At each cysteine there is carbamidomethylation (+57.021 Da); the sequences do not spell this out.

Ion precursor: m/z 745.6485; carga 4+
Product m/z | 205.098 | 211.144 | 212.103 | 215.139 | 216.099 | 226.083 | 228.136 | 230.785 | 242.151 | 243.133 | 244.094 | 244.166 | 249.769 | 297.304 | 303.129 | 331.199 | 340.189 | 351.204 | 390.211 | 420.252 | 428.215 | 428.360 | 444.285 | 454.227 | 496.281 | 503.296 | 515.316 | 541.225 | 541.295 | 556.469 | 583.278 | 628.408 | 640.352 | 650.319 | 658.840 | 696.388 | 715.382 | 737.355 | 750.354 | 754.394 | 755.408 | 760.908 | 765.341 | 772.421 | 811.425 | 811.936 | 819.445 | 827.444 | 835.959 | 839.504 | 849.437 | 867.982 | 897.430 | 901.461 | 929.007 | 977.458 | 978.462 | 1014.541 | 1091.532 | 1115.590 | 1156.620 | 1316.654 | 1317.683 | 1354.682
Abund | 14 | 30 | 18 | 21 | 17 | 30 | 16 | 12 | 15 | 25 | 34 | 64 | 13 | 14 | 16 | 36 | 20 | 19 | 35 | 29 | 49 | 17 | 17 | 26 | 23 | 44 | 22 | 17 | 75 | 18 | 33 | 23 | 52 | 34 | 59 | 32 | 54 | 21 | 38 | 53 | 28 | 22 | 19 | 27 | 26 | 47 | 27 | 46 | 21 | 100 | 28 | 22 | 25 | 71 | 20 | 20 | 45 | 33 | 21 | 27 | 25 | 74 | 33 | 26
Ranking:
- AIENLPIENESVQLISNTLFNHLTNR (prob. 99%)
Modifications: none
Formula: C130H211N37O43
Calculated monoisotopic mass: 2978.5461 Da
Matched intensity: 41%
Bonds covered: 13 of 25
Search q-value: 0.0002
Neutral mass: 2978.565 Da
Residues whose order the peaks leave open: A1-N4, P6-E10, S11-V12, Q13-L14, S16-N17, T24-R26
Fragment assignments: y3 390.211 | y4 503.296 | y5 640.352 | y6 754.394 | y7 901.461 | y8 1014.541 | y9 1115.590 | y11 1316.654 | y11++ 658.840 | y12++ 715.382 | y14++ 835.959 | y16++ 929.007 | b4 428.215 | b5 541.295 | y6-NH3 737.355 | y11-NH3++ 650.319 | y14-NH3++ 827.444 | int SNT 303.129 | int PIE 340.189 | int ENLP 454.227
Apparently also in the isolation window: GMGFEFSDIEMLTEAASHSVPNIAISPK, charge 4, m/z 745.37; its peaks: y2 244.166 | y3 331.199 | y4 444.285 | y5 515.316 | y8 839.504

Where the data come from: The protease here was trypsin. Ion dissociation was performed by HCD.